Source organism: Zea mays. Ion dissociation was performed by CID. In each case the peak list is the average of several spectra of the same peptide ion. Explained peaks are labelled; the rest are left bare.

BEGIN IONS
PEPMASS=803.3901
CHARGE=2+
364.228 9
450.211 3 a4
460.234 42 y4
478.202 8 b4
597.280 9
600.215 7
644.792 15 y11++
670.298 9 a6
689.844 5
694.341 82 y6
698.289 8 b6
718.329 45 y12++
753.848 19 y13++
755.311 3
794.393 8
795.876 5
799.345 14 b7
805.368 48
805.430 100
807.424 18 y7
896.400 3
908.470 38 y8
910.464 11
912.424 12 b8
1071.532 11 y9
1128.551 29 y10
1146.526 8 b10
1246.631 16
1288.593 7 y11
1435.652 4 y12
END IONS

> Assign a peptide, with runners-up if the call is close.
  VAFC(+57.02)GYTIPHPSEK, probability 99%

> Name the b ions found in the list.
b4, b6, b7, b8 and b10.

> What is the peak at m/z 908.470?
The peak at m/z 908.470 is the ion y8, which here means the last 8 residues (TIPHPSEK), charge 1+.

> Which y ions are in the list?
y4, y6, y7, y8, y9, y10, y11, y12 and y13.